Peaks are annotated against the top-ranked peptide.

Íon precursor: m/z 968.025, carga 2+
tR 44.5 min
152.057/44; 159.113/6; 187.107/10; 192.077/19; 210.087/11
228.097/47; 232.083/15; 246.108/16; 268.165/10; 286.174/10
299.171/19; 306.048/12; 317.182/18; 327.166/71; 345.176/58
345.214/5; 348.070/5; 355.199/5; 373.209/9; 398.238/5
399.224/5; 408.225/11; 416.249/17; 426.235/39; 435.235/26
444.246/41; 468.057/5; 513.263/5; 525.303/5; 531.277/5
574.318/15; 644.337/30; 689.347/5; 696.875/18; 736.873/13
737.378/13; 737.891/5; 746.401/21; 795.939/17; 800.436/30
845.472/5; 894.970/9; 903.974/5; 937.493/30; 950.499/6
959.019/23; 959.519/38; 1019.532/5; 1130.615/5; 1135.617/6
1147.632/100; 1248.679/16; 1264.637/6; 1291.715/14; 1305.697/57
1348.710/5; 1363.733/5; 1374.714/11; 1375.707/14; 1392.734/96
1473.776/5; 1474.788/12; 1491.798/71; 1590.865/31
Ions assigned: 644.337: y6, 800.436: y7 +R, 937.493: y8 +H, 1147.632: y10 +PI, 574.318: y10++, 1248.679: y11 +T, 1305.697: y12 +G, 1392.734: y13 +S, 696.875: y13++, 1491.798: y14 +V, 746.401: y14++, 1590.865: y15 +V, 795.939: y15++, 845.472: y16++ +V, 246.108: b3 +ASS, 345.176: b4 +V, 444.246: b5 +V, 1135.617: b12, 1291.715: b13 +R, 894.970: b18++, 1130.615: y10-NH3, 1374.714: y13-H2O, 1375.707: y13-NH3, 1473.776: y14-H2O, 1474.788: y14-NH3, 737.891: y14-NH3++, 228.097: b3-H2O, 327.166: b4-H2O, 426.235: b5-H2O, 525.303: b6-H2O, 317.182: a4, 416.249: a5, 959.019: p-H2O++, 959.519: p-NH3++, 159.113: SV-CO internal, 187.107: SV internal, 268.165: SVV-H2O internal, 286.174: SVV internal, 373.209: SSVV internal
Peptide call: ASSVVVSGTPIHRPNGQTK
How sure: very high
Alternatives: nothing close
Modified residues: none | Theoretical neutral mass: 1934.0334 Da | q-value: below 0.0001 | Protein match: fumarylacetoacetase (hmgB, Q5LVL5) | Location: 161-179 | Species: Ruegeria pomeroyi | Precursor neutral mass: 1934.035 Da | Order not shown by the fragments: A1-S3, P10-I11, P14-T18

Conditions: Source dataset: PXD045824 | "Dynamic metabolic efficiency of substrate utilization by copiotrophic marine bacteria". The study's record names Alteromonas macleodii and Ruegeria pomeroyi DSS-3. Sample conditions: strain: DSS-3; material: cells; medium: glucose + acetate. Protein digestion was performed with trypsin. The peptides were measured on Orbitrap Fusion.